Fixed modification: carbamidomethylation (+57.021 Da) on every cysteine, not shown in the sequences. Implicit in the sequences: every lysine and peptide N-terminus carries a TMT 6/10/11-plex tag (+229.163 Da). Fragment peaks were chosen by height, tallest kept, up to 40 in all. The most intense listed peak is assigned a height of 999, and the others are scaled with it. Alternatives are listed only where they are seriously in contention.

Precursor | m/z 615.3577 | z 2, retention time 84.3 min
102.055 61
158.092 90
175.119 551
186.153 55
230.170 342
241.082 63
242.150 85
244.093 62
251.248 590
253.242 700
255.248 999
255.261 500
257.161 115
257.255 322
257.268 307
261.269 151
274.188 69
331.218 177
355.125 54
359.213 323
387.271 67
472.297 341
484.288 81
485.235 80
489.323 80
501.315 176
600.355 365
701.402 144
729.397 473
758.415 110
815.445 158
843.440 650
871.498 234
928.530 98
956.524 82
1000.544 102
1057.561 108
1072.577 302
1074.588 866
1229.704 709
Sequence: ELQENLVR (confident, 99%)
Precursor error: +2.4 ppm | Intensity explained: 51% | From protein: Histidine ammonia-lyase (A0A3Q2DZE0) | Taxon: Cyprinodon variegatus | Neutral mass: 1228.701 Da | Residues the ladder does not order: none
Explained peaks: {"Imm-E": 102.055, "y1-NH3": 158.092, "y1": 175.119, "intact tag": 230.170, "y2-NH3": 257.161, "y2": 274.188, "a1": 331.218, "b1": 359.213, "y3": 387.271, "b2": 472.297, "y4-NH3": 484.288, "internal LQEN": 485.235, "y4": 501.315, "b3": 600.355, "a4": 701.402, "b4": 729.397, "y6": 758.415, "a5": 815.445, "b5": 843.440, "y7": 871.498, "a6": 928.530, "b6": 956.524, "prec": 1229.704}

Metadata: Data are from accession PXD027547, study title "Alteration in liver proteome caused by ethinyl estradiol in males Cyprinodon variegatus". Species sampled: Cyprinodon variegatus. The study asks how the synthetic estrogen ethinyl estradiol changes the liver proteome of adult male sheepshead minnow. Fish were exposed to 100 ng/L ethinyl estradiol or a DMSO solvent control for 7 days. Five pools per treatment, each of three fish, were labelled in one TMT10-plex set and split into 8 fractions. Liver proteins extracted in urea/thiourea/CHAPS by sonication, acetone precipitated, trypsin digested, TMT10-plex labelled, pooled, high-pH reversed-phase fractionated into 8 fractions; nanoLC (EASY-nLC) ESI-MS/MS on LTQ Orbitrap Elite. Conditions of this sample: run type: fraction series; material: liver; sex: male; TMT mix: 5 ethinyl estradiol 100 ng/L pools and 5 solvent control (DMSO) pools; time: 7 days exposure. enzyme=trypsin. Acquisition was done on LTQ Orbitrap Elite.